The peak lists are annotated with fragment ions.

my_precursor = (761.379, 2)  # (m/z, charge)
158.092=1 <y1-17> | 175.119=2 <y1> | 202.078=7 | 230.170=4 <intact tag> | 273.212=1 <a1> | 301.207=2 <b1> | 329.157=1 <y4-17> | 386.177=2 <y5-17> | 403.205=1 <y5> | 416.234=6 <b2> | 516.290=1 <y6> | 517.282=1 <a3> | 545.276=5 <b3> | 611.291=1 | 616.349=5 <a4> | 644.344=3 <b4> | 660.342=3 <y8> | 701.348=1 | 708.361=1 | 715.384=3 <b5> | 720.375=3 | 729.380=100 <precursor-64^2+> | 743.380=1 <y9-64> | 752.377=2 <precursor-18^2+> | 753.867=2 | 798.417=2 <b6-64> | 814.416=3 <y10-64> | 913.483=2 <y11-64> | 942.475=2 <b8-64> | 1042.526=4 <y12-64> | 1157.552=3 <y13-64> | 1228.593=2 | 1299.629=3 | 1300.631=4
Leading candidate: [+229.1629]-ADEVAM[+15.9949]GSIGGGGR, probability 0.99
PTMs: a TMT 6/10/11-plex tag on the N-terminus and oxidation on M6
Molecular formula: C58[13C]4H105N18[15N]O23S
Intensity explained: 87%
Backbone bonds with an ion: 9 of 13
Protein match: Histidine--tRNA ligase (hisS, A0AAD0YTZ6)
Neutral mass: 1520.743 Da
Order taken from the database: G7-S8

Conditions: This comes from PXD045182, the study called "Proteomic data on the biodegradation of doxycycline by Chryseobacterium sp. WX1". The sample originates from Chryseobacterium sp. P567. Experimental condition: strain: WX1; material: cells; time: 24 h; medium: doxycycline degradation medium. The peptides come from proteins digested with trypsin. Spectra from Orbitrap Exploris 480, fragmentation method HCD.